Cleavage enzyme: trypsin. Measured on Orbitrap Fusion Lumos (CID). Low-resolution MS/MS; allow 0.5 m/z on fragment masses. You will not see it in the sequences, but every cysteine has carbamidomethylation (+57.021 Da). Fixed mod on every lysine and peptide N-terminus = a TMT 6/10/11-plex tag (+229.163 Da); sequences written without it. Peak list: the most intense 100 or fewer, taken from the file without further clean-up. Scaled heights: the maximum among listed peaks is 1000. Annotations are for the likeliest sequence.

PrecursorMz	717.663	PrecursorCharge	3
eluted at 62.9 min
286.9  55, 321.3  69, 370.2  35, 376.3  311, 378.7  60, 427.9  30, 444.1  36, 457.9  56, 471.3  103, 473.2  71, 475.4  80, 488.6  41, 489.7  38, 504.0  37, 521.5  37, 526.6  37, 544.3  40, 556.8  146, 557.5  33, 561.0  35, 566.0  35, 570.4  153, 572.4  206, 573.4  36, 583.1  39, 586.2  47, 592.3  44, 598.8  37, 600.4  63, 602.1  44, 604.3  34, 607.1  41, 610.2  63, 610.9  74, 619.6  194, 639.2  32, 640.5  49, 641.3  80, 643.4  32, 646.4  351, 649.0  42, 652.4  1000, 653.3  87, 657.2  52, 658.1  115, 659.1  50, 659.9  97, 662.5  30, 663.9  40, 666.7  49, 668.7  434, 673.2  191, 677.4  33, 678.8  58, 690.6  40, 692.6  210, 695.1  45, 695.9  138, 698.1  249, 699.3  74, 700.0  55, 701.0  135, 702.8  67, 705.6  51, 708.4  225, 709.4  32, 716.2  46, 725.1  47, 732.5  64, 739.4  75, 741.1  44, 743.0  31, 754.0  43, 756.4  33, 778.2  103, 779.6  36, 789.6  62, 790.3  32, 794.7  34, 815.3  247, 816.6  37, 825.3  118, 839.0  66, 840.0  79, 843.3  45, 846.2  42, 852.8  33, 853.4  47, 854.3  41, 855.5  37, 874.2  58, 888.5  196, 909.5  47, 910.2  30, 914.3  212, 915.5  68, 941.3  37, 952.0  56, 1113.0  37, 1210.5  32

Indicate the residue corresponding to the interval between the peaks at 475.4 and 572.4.
It works out to 97.0, which fits proline (P) (residue mass 97.1).

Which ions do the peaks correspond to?
* 376.3 = y1 +K
* 475.4 = y2 +V
* 572.4 = y3 +P
* 739.4 = y4 +S[Phospho]
* 941.3 = y6 +SD
* 471.3 = y6²⁺
* 668.7 = y9²⁺ +VS[Phospho]E
* 815.3 = b5
* 914.3 = b6 +V
* 1210.5 = b8 +S[Phospho]E
* 756.4 = y5-H3PO4
* 570.4 = y8-H3PO4²⁺
* 659.9 = y9-H2O²⁺
* 556.8 = b8-H3PO4²⁺
* 658.1 = b10-H3PO4²⁺
* 619.6 = y8²⁺ or y9-H3PO4²⁺
* 573.4 = y3+i
* 915.5 = b6+i

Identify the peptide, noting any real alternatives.
EWNGVVS[Phospho]ESDS[Phospho]PVK
Confidence in the match: secure, 98%

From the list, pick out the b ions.
b5, b6 and b8.